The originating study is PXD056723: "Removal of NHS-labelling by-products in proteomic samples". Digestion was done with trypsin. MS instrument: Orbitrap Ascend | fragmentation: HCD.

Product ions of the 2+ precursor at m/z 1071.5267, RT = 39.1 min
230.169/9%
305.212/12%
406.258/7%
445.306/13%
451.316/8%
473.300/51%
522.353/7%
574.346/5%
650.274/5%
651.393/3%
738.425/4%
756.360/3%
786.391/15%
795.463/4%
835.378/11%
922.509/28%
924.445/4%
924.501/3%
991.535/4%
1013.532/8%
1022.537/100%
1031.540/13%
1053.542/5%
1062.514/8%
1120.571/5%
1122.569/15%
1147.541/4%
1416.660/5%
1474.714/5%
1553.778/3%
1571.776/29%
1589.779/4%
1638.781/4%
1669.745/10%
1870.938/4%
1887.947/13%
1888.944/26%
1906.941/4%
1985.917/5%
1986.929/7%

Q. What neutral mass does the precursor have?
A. A neutral mass of 2141.039 Da follows from (m/z − 1.00728) × 2.

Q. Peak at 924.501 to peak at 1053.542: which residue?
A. The separation is 129.041, consistent with glutamate (E) at residue mass 129.043.

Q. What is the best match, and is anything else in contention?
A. (tmtpro)-PAPPQEES(ph)PSSEAK(tmtpro)
Assignment confidence: 99%
Runners-up: none

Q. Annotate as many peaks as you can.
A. 451.316 -> y1, 522.353 -> y2, 651.393 -> y3, 738.425 -> y4, 922.509 -> y6, 1669.745 -> y12, 835.378 -> y12 2+, 473.300 -> b2, 795.463 -> b5, 924.501 -> b6, 1053.542 -> b7, 991.535 -> y7-H3PO4, 1120.571 -> y8-H3PO4, 1474.714 -> y11-H3PO4, 1571.776 -> y12-H3PO4, 786.391 -> y12-H3PO4 2+, 1122.569 -> b8-H3PO4, 445.306 -> a2, 1022.537 -> precursor-H3PO4 2+, 1062.514 -> precursor-H2O 2+, 305.212 -> whole tag